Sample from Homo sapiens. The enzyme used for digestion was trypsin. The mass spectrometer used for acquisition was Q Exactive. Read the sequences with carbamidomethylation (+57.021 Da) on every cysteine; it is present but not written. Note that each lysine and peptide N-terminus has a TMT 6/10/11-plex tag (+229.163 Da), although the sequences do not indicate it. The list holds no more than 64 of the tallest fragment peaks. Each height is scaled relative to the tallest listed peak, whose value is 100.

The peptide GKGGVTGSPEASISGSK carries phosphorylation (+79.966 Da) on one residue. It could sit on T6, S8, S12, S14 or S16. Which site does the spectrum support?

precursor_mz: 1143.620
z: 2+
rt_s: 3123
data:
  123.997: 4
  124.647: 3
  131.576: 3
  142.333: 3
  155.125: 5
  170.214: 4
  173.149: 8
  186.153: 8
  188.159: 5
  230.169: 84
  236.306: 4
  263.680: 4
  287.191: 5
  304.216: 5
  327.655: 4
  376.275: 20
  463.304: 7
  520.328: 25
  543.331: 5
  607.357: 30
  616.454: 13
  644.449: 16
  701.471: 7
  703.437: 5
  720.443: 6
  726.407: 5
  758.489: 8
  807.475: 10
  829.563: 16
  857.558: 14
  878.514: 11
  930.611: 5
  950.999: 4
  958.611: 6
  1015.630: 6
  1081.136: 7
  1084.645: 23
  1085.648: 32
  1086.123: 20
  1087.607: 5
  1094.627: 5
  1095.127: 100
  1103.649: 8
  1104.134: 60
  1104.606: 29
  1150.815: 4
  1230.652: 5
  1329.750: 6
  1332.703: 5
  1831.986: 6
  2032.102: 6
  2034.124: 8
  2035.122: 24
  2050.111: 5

Site: S8. Peptide: GKGGVTGS[+79.9663]PEASISGSK. Evidence: b6 at 958.611 and b7 at 1015.630. Fits S8. Does not fit T6. Ion evidence (y6 at 807.475, y7 at 878.514 and y9 at 1104.606) fits S8, not S12. Take y4 at 607.357, y7 at 878.514 and y9 at 1104.606: this evidence fits S8 and not S14.

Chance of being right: 99%
Annotated peaks:
m/z 230.169: intact tag
m/z 607.357: y4
m/z 1104.606: y9
m/z 520.328: y3
m/z 1084.645: b8-H3PO4
m/z 376.275: y1
m/z 829.563: a5
m/z 644.449: b2
m/z 857.558: b5
m/z 616.454: a2
m/z 878.514: y7
m/z 807.475: y6
m/z 758.489: b4
m/z 701.471: b3
m/z 463.304: y2
m/z 720.443: y5
m/z 1015.630: b7
m/z 958.611: b6
m/z 287.191: b1
m/z 930.611: a6
m/z 1230.652: y11-H3PO4
m/z 1094.627: precursor-H3PO4²⁺